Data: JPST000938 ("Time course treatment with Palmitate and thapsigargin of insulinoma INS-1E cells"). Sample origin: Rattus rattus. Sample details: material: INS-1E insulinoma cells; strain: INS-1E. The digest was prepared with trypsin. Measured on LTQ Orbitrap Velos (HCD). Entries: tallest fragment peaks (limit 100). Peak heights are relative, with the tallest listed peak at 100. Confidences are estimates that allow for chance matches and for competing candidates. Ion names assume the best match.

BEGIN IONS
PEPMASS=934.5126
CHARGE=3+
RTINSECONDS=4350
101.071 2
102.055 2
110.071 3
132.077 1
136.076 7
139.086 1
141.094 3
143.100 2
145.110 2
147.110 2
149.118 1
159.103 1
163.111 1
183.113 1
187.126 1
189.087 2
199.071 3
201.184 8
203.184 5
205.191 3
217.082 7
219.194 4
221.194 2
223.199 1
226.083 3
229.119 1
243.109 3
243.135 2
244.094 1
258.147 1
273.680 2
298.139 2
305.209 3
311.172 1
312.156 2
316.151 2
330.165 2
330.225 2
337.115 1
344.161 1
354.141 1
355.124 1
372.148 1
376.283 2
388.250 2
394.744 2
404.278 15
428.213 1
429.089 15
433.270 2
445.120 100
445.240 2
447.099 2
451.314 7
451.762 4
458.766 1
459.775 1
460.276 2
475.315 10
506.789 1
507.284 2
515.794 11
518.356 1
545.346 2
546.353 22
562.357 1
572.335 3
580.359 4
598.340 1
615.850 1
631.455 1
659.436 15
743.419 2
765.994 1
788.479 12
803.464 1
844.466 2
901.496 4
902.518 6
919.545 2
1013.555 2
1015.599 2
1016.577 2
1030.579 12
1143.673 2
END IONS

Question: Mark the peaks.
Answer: y1 at 451.314 | y2 at 580.359 | y3 at 743.419 | y4 at 844.466 | y5 at 901.496 | b1 at 404.278 | b2 at 475.315 | b3 at 546.353 | b4 at 659.436 | b5 at 788.479 | b6 at 902.518 | b7 at 1030.579 | b8 at 1143.673 | b7-NH3 at 1013.555 | a1 at 376.283 | a3 at 518.356 | internal-SEV-H2O at 298.139 | internal-ISE-H2O at 312.156 | internal-SEV at 316.151 | internal-ISE at 330.165 | internal-ENQ-H2O at 354.141 | internal-ENQ at 372.148 | internal-ALEN at 428.213 | imm Q at 101.071 | imm E at 102.055 | imm Y at 136.076 | intact tag at 305.209

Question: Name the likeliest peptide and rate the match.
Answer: [iTRAQ8plex]-VAALENQISEVSELLGTYEK[iTRAQ8plex]
Match confidence: 99%
Next best: none close

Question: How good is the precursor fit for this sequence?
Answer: Calculated m/z 934.5179 implies an error of -5.7 ppm.

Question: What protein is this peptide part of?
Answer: GRIP and coiled-coil domain-containing protein 1 (Gcc1, A6IEA5, Rattus norvegicus), residues 363 to 382.

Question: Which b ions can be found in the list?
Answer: b1, b2, b3, b4, b5, b6, b7 and b8.